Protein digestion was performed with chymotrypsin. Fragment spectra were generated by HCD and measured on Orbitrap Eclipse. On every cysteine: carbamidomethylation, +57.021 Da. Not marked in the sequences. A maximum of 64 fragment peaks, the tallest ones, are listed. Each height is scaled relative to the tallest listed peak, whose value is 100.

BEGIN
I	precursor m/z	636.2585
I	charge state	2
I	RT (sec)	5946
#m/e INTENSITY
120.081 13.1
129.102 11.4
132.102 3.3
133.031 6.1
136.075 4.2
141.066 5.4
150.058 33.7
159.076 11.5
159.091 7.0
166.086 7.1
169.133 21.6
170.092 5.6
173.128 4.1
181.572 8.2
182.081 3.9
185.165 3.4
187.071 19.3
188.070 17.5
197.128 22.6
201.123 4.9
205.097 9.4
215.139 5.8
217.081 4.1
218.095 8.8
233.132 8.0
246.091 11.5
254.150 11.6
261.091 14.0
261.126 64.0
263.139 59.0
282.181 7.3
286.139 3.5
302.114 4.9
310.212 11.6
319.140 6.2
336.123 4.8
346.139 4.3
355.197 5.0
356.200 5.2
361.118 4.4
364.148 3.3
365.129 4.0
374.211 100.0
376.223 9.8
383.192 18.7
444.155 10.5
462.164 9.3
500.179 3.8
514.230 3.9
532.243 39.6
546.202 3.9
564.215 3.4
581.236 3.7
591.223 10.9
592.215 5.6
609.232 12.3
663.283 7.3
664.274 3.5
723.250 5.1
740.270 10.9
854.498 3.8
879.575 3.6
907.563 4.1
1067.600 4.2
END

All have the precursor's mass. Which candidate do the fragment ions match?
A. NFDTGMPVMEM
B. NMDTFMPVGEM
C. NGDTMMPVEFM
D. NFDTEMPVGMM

B
For the b and y ions, the match counts are 1 for A, 9 for B, 1 for C and 1 for D.

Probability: 0.99
Assignments: Imm-F = 120.08, y1 = 150.06, a2 = 218.10, b2 = 246.09, int(PVG) = 254.15, y2-H2O = 261.09, int(VGE) = 286.14, y3 = 336.12, int(DTF-H2O) = 346.14, b3 = 361.12, int(DTF) = 364.15, int(PVGE) = 383.19, b4-H2O = 444.16, b4 = 462.16, y5-H2O = 514.23, y5 = 532.24, a5 = 581.24, b5-H2O = 591.22, b5 = 609.23, y6 = 663.28, b6-NH3 = 723.25, b6 = 740.27